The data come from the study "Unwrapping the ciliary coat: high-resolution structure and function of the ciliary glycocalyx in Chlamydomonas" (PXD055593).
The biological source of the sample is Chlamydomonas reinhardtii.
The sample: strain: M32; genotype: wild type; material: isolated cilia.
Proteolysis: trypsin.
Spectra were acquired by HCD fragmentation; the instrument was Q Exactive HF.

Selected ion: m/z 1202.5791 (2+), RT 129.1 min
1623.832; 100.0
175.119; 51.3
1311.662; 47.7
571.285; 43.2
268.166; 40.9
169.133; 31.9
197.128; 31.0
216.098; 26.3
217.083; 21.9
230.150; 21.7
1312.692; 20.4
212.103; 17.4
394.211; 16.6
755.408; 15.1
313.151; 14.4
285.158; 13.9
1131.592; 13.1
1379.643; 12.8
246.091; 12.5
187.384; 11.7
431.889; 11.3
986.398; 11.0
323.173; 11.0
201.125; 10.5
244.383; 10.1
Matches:
1. TDFTNMAPNTPGPAAYALPSPDR (good)
Mods: none; Mass error: +11.3 ppm; Explained intensity: 61%; Backbone bonds with an ion: 6 of 22; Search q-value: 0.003; Protein match: Uncharacterized protein (CHLRE_12g538050v5, A0A2K3D5A7); Organism: Chlamydomonas reinhardtii
Annotated peaks: 1623.832 [y16], 175.119 [y1], 1311.662 [y13], 571.285 [y5], 216.098 [internal-TN], 217.083 [b2], 212.103 [internal-PN], 394.211 [internal-PGPAA], 755.408 [y7], 313.151 [internal-PNT], 246.091 [internal-NM], 323.173 [internal-PGPA]